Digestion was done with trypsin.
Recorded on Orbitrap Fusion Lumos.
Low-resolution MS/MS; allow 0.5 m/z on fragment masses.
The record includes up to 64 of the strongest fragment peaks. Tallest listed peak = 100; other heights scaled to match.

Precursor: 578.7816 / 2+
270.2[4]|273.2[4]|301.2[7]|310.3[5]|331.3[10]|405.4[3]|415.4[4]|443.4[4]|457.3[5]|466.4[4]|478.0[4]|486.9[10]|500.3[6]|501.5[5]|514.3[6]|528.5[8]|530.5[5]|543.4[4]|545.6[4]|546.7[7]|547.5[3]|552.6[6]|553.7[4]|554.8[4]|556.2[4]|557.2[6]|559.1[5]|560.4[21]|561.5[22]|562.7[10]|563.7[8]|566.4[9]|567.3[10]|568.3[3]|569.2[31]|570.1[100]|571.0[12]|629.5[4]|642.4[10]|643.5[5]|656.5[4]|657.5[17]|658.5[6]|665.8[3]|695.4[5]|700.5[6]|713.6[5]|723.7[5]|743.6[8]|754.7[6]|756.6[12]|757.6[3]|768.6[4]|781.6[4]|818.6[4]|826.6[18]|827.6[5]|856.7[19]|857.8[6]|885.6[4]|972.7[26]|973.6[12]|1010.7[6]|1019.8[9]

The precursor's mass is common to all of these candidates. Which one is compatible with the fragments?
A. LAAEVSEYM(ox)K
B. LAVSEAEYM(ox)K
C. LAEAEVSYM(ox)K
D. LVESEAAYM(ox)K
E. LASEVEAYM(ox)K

LASEVEAYM(ox)K, choice E. Matches among the b and y ions: 6 for A, 8 for B, 7 for C, 5 for D and 12 for E.

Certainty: very high
Explained peaks: 570.1 is precursor-18^2; 972.7 is y8; 657.5 is y5; 973.6 is y8 M+1; 756.6 is y6; 486.9 is y8^2; 528.5 is y4; 1010.7 is b9; 658.5 is y5 M+1; 700.5 is b7; 457.3 is y3; 885.6 is y7; 629.5 is b6; 757.6 is y6 M+1